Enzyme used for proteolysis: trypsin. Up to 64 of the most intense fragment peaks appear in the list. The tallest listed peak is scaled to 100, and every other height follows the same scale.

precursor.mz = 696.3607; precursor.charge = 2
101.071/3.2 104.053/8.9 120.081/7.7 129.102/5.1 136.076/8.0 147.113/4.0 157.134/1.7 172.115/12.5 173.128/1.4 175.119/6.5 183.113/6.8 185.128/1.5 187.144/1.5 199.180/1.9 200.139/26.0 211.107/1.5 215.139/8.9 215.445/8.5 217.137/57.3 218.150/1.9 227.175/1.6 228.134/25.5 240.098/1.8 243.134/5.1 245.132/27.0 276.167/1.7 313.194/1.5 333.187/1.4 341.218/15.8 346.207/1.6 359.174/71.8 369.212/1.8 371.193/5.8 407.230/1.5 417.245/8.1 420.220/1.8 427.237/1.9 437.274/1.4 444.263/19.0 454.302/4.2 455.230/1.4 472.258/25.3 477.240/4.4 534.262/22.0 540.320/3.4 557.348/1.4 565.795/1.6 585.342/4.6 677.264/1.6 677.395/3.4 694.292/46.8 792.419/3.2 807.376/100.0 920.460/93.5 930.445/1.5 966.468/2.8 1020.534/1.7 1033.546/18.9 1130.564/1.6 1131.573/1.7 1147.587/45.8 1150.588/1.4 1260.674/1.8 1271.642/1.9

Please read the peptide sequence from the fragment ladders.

The precursor sits at m/z 696.3607 with charge 2+, so the neutral mass is 1390.707 Da.

In the y series, reading runs from the C-terminus and begins at water plus a proton (19.018):
y1 175.119: +156.101 = R
y2 276.167: +101.048 = T
y3 333.187: +57.020 = G
y4 420.220: +87.033 = S
y5 477.240: +57.020 = G
y6 534.262: +57.022 = G
y7 694.292: +160.030 = C(+57.02)
y8 807.376: +113.084 = L/I
y9 920.460: +113.084 = L/I
y10 1033.546: +113.086 = L/I
y11 1147.587: +114.041 = N
y12 1260.674: +113.087 = L/I
The last y ion falls 131.04 short of MH+, which corresponds to M

b ions in order from the N-terminus, measured from a proton (1.007):
b2 245.132: +244.125 = a gap consistent with F + P, or L/I + M
b3 359.174: +114.042 = N
b4 472.258: +113.084 = L/I
b5 585.342: +113.084 = L/I

So the match is MINIILC(+57.02)GGSGTR, and its mass works out to 1390.706 Da. The mass differences alone cannot distinguish L from I.

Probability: 99%
Fragment matches:
807.38 → y8
920.46 → y9
359.17 → b3
217.14 → a2
694.29 → y7
1147.59 → y11
245.13 → b2
200.14 → internal IN-CO
228.13 → internal IN
472.26 → b4
534.26 → y6
444.26 → a4
1033.55 → y10
341.22 → internal INI
104.05 → Imm-M
175.12 → y1
585.34 → b5
477.24 → y5
454.30 → internal INII
199.18 → internal II-CO
420.22 → y4
1260.67 → y12
1131.57 → y11-NH3 iso1
276.17 → y2
227.18 → internal II
677.26 → y7-NH3
1130.56 → y11-NH3
557.35 → a5
455.23 → b4-NH3
333.19 → y3